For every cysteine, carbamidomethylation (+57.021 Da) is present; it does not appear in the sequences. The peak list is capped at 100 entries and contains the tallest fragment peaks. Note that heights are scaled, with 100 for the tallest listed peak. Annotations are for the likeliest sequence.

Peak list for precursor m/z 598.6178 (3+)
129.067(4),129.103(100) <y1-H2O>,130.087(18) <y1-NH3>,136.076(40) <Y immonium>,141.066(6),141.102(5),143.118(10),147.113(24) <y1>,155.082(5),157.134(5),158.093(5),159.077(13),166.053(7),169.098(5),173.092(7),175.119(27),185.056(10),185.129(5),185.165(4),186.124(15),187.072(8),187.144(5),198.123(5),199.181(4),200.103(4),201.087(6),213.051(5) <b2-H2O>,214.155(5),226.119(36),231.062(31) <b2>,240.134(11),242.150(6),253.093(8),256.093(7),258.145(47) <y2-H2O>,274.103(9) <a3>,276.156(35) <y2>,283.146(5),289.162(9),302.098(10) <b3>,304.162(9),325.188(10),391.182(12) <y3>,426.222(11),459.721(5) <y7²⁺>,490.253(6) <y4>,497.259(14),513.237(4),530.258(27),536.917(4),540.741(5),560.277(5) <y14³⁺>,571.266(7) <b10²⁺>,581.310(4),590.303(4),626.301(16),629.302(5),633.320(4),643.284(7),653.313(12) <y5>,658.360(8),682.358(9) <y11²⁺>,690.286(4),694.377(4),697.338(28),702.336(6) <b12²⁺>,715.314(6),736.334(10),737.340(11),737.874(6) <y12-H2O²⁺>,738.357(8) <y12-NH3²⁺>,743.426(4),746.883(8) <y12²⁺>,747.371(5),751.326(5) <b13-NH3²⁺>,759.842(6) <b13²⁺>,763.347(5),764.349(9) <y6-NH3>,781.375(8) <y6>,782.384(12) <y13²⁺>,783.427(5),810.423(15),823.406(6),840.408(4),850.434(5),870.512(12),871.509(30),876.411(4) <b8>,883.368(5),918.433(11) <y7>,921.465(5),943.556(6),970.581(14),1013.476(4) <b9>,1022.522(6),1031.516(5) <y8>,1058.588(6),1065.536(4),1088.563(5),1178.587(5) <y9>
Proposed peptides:
  DDAEGKFLHQYVDEK: 99%
Modifications: none; Elemental formula: C79H116N20O28; Precursor error: +2.7 ppm; Matched intensity: 44%; Bonds covered: 13 of 14; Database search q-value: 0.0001; Order not fixed by the main ion series: G5-K6

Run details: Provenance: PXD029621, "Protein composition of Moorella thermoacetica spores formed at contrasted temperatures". The origin of the sample is Moorella thermoacetica ATCC 39073. Conditions of this sample: strain: ATCC 39073; material: spores; treatment: sporulation at 55 °C; medium: meat liver agar; extract: total spore protein extract. Digestion of the proteins employed trypsin. Instrument: Exactive Plus, HCD.